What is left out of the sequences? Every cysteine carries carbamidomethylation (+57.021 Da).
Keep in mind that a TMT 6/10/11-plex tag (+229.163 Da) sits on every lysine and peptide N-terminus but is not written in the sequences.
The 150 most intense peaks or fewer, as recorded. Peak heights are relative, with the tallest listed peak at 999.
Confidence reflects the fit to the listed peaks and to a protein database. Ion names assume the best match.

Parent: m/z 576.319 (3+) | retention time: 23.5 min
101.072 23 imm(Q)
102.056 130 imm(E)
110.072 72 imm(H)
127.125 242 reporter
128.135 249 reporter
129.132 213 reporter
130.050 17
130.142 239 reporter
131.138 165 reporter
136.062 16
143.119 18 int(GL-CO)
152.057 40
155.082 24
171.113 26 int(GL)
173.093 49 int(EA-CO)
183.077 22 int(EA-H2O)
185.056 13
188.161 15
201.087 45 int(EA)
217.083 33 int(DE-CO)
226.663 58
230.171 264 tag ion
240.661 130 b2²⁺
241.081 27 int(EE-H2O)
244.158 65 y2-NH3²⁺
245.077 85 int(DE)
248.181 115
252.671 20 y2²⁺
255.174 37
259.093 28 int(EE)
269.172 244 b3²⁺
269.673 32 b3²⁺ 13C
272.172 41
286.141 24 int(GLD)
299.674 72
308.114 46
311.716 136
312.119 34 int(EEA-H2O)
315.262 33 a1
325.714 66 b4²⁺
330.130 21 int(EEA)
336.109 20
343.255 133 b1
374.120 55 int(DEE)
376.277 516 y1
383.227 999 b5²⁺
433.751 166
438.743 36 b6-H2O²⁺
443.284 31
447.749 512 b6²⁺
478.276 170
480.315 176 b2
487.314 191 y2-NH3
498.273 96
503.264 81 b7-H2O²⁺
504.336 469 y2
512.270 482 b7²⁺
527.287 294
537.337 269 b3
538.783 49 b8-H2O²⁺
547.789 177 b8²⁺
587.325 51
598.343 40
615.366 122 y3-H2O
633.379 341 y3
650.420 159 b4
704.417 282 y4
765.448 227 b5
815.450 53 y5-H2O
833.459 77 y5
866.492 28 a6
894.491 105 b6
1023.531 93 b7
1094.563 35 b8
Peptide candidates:
  LHGLDEEAEQK: 99%
Modified residues: only the fixed ones | Chemical formula: C69[13C]8H125N17[15N]2O25 | Explained intensity: 85% | Cleavages seen: 10 of 10 | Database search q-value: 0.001 | From protein: DNA replication licensing factor MCM4 (MCM4, P33991)

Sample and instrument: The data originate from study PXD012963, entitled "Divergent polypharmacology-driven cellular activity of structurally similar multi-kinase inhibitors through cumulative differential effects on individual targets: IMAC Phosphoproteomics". Sample species: Homo sapiens. Recorded for this sample: strain: NCI-H1155; material: cells; health: lung cancer cell line; dose: 1 µM; time: 3 h; extract: IMAC phosphopeptide enrichment; tmt channels: DMSO vehicle, foretinib, cabozantinib (duplicates each). Proteolysis was carried out with trypsin. MS instrument: Q Exactive.